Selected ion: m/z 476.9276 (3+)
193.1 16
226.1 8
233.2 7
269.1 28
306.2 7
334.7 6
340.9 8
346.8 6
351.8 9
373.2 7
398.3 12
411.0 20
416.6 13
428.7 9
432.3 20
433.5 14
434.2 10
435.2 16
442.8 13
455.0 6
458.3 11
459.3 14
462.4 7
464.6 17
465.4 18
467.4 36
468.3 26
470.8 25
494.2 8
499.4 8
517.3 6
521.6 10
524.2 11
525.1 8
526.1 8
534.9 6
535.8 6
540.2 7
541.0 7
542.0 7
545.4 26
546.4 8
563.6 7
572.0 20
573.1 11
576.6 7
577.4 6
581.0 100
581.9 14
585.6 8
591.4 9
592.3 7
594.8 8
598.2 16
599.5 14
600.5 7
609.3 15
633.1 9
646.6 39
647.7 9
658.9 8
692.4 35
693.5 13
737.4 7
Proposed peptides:
1. HMPQDKFIIATK, very strong
PTMs: none | Elemental formula: C65H105N17O17S | Monoisotopic mass: 1427.7595 Da | Precursor error: +1.0 ppm | Explained intensity: 40% | Source protein: Histone-binding protein RBBP4-like N-terminal domain-containing protein (CHLRE_12g523200v5, A8J5R1) | Protein positions: 133-144 | Residues whose order the peaks leave open: P3-Q4, I9-A10, T11-K12
Ion assignments: 581.0 y10 2+, 646.6 y11 2+, 692.4 y6, 269.1 b2, 545.4 y5, 432.3 y4, 411.0 y7 2+, 609.3 b5, 442.8 b7 2+, 693.5 y6 M+1, 591.4 b10 2+, 494.2 b4, 499.4 b8 2+, 546.4 y5 M+1, 737.4 b6, 346.8 y6 2+

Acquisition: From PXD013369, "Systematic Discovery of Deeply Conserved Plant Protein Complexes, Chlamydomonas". The biological source of the sample is Chlamydomonas reinhardtii. Experimental condition: run type: fraction series; strain: UTEX 2337 (cell wall-less); material: whole cells; extract: nuclear extract (CelLytic PN kit); method: size exclusion fractionation (BioSep-SEC-s4000), Orbitrap Fusion; fraction: 27. Cleaved with trypsin. Fragment masses are of low resolution, good to about 0.5 m/z.